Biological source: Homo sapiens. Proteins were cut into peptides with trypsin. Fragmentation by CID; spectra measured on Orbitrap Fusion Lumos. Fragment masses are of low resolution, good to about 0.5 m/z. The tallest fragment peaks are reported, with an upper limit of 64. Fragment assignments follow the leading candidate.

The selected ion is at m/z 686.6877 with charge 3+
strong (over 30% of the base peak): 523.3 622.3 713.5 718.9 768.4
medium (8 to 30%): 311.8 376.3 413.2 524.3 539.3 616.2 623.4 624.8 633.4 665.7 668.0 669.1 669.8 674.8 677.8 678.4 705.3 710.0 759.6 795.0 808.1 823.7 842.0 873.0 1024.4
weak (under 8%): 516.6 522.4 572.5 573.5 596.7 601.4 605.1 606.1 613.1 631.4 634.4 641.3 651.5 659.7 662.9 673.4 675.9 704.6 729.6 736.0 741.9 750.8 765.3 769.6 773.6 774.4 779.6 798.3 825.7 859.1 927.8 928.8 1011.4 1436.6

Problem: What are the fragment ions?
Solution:
718.9  b14²⁺
523.3  y2
768.4  b15²⁺
622.3  y3
713.5  y10²⁺
524.3  y2 iso1
633.4  b7
823.7  y12²⁺
669.1  b13²⁺
376.3  y1
311.8  y3²⁺
759.6  b15-H2O²⁺
616.2  b7-NH3
710.0  b14-H2O²⁺
795.0  y11²⁺
842.0  b16²⁺
873.0  y13²⁺
623.4  y3 iso1
413.2  b5
1011.4  b10
634.4  b7 iso1
606.1  y8²⁺
1436.6  b14
662.9  y9²⁺

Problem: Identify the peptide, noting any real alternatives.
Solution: GANAVGYTNYPDNVVFK(+229.16) (0.99)

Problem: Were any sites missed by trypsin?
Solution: No missed sites.